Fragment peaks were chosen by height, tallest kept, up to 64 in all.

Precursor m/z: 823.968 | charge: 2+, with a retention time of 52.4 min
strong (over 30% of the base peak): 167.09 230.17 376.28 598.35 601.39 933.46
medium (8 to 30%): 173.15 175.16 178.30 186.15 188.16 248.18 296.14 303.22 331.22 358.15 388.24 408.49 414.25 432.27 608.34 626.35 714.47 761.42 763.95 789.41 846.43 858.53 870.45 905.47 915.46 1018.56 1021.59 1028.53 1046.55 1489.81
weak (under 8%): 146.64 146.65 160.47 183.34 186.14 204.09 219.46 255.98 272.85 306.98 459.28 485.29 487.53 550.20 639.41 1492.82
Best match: [TMT6plex]-TTH[Carbamidomethyl]YGSLPQK[TMT6plex]
Assignment confidence: 90%
Elemental formula: C68[13C]8H121N17[15N]2O21
Matched intensity: 68%
Bond coverage: 8 of 9
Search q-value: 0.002
Source protein: Myelin basic protein (Mbp, P04370)
Annotation: 601.39 (y3), 230.17 (tag ion), 376.28 (y1), 598.35 (a3), 933.46 (b6), 432.27 (b2), 626.35 (b3), 296.14 (int(TH[Carbamidomethyl])), 858.53 (y6), 846.43 (b5), 1021.59 (y7), 331.22 (b1), 789.41 (b4), 1018.56 (a7), 761.42 (a4), 608.34 (y8^2+), 714.47 (y4), 303.22 (a1), 915.46 (b6-H2O), 1046.55 (b7), 358.15 (int(H[Carbamidomethyl]Y)), 1028.53 (b7-H2O), 905.47 (a6), 414.25 (b2-H2O)

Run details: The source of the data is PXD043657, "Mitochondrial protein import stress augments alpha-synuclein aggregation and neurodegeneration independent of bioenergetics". Sample: Mus musculus. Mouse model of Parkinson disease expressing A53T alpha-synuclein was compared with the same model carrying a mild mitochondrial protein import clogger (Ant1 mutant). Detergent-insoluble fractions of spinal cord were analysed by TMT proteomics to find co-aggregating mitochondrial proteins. Triton X-100 insoluble spinal cord fraction, EasyPep trypsin/Lys-C digestion, TMT labelling, pooled, high-pH reversed-phase fractionation into 8 fractions, 135 min nanoLC gradient, Orbitrap Fusion Lumos, MS2 at 50k resolution. Sample details: material: spinal cord, Triton X-100 insoluble fraction; extract: 0.5% Triton X-100 insoluble fraction. The digestion used trypsin. Instrument for these spectra: Orbitrap Fusion Lumos.